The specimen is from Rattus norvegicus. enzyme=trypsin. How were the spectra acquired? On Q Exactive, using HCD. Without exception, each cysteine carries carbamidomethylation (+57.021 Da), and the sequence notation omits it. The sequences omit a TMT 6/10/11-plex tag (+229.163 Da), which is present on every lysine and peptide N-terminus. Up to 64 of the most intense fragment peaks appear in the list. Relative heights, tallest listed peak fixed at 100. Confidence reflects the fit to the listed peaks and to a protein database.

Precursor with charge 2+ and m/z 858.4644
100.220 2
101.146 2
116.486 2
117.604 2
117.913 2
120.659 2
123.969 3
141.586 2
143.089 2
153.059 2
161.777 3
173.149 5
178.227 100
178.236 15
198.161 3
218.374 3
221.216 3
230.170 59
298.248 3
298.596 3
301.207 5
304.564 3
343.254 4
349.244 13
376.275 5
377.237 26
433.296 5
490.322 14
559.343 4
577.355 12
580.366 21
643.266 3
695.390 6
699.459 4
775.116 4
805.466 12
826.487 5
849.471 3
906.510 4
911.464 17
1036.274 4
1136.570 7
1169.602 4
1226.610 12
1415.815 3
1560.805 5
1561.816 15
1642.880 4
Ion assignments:
| m/z | ion |
|---|---|
| 376.275 | y1 |
| 433.296 | y2 |
| 580.366 | y3 |
| 695.390 | y4 |
| 911.464 | y6 |
| 1226.610 | y9 |
| 377.237 | b1 |
| 490.322 | b2 |
| 577.355 | b3 |
| 805.466 | b5 |
| 906.510 | b6 |
| 1136.570 | b8 |
| 559.343 | b3-H2O |
| 349.244 | a1 |
| 849.471 | precursor-H2O 2+ |
| 230.170 | cleaved tag |
Candidate sequences:
1) FISLDTDDFGK (prob. 0.99)
Modified residues: only the fixed ones; Monoisotopic mass: 1714.9183 Da; Precursor mass error: -2.4 ppm; Intensity explained: 50%; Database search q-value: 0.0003; Stretches of unproven order: L4-D5